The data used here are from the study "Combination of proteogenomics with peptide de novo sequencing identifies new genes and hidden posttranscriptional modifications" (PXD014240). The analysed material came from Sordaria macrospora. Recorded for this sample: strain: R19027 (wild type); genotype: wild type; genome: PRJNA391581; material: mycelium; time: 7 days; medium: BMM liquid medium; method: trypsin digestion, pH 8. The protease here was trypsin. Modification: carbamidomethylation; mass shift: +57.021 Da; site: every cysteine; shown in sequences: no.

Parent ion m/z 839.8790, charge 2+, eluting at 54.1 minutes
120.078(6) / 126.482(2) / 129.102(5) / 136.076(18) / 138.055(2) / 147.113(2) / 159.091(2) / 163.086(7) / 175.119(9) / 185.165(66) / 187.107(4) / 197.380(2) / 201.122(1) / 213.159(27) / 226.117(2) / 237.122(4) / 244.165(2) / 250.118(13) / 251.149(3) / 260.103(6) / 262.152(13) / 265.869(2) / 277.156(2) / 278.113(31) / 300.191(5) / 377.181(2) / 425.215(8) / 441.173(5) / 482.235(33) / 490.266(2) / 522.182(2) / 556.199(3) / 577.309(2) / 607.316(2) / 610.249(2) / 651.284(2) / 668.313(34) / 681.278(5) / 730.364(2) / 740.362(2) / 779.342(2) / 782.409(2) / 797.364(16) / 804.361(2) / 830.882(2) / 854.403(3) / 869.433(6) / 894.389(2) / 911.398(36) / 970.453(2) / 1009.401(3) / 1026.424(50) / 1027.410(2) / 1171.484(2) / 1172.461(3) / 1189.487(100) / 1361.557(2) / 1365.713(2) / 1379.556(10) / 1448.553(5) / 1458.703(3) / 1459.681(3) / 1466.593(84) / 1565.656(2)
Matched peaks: 136.076 immonium Y | 159.091 immonium W | 175.119 y1 | 185.165 a2 | 187.107 VS internal | 213.159 b2 | 250.118 SW(kyn)-CO internal | 260.103 SW(kyn)-H2O internal | 262.152 y2 | 278.113 SW(kyn) internal | 300.191 b3 | 377.181 VSW(kyn) internal | 425.215 y3 | 441.173 SW(kyn)Y internal | 482.235 y4 | 490.266 b4 | 522.182 YDNE internal | 556.199 SW(kyn)YD internal | 651.284 y5-NH3 | 668.313 y5 | 681.278 y10-H2O²⁺ | 779.342 y6-H2O | 911.398 y7 | 1009.401 y8-NH3 | 1026.424 y8 | 1171.484 y9-H2O | 1172.461 y9-NH3 | 1189.487 y9 | 1361.557 y10-H2O | 1379.556 y10 | 1466.593 y11 | 1565.656 y12
Candidate: LVSW(kyn)YDNEWGYSR [probable]
Modified residues: oxidation to kynurenine on W4
Elemental formula: C77H103N19O24
Precursor error: +0.7 ppm
Intensity explained: 86%
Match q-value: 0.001